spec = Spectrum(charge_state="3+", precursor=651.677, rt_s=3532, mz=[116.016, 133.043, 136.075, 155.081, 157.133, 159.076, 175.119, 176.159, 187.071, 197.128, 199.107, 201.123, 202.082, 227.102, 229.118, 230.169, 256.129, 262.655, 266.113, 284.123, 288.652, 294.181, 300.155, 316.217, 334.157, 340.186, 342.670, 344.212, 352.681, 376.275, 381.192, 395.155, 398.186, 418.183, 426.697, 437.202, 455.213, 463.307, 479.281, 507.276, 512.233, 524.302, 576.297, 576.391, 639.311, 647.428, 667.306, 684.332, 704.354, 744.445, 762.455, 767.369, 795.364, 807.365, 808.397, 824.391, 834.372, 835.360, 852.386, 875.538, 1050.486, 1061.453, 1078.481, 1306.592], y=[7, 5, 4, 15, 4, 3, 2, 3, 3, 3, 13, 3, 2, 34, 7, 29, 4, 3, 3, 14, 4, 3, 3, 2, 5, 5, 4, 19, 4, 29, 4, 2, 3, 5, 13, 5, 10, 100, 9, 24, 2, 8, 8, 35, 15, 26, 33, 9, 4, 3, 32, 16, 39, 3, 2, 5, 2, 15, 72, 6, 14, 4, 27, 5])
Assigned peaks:
- y(1), 376.275
- y(2), 463.307
- y(3), 576.391
- y(4), 647.428
- y(5), 762.455
- y(6), 875.538
- b(1), 344.212
- b(2), 507.276
- b(3), 667.306
- b(4), 795.364
- b(5), 852.386
- b(7), 1078.481
- b(9), 1306.592
- y(5)-H2O, 744.445
- b(5)-H2O, 834.372
- b(5)-NH3, 835.360
- b(7)-NH3, 1061.453
- a(1), 316.217
- a(2), 479.281
- a(3), 639.311
- a(4), 767.369
- a(5), 824.391
- a(7), 1050.486
- int GP, 155.081
- int DA-CO, 159.076
- int DA, 187.071
- int PE-CO, 199.107
- int IS, 201.123
- int PE, 227.102
- int ID, 229.118
- int GPE-H2O, 266.113
- int GPE, 284.123
- int IDA, 300.155
- int PEI, 340.186
- int PEID, 455.213
- immonium C(cam), 133.043
- immonium Y, 136.075
- tag ion, 230.169
First choice: [+229.1629]-NYC[+57.0215]QGPEIDAISK[+229.1629]
Certainty: 99%
Modified residues: a TMT 6/10/11-plex tag on the N-terminus, carbamidomethylation on C3 and a TMT 6/10/11-plex tag on K13
Molecular formula: C79[13C]8H139N19[15N]2O27S
Monoisotopic mass: 1952.0079 Da
Backbone bonds with an ion: 11 of 12
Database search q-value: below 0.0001
Observed mass: 1952.009 Da

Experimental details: The biological material was derived from Drosophila melanogaster. Conditions of this sample: material: embryos; time: 18-24 h after egg laying; extract: anti-HA immunoprecipitation; mixed conditions: BRWD3-HA IP and Oregon-R control IP, 3 replicates each. Protein digestion was performed with trypsin. Fragmentation: HCD; instrument: Orbitrap Fusion.